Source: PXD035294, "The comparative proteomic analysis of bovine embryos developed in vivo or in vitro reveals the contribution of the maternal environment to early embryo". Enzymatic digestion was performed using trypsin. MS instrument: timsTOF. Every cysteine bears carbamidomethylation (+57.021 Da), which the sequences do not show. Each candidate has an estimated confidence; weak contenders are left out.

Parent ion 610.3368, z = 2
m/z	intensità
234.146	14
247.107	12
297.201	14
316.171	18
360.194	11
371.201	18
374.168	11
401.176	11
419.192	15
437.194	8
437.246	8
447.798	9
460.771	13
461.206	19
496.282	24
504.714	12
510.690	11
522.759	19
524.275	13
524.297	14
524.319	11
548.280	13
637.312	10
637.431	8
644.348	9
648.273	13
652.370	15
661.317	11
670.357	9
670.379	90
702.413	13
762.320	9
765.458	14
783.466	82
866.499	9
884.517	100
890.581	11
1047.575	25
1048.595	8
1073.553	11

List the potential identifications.
- ATYTISIVHSK, very high, 99%

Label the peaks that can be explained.
234.146,y2
371.201,y3
670.379,y6
783.466,y7
884.517,y8
1047.575,y9
524.297,y9^2
437.194,b4
637.312,b6
1073.553,b10
652.370,y6-H2O
765.458,y7-H2O
866.499,y8-H2O
419.192,b4-H2O
437.246,internal-SIVH

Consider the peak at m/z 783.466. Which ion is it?
That peak, m/z 783.466, is y7: the last 7 residues (ISIVHSK), charge 1+.

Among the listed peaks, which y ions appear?
y2, y3, y6, y7, y8 and y9.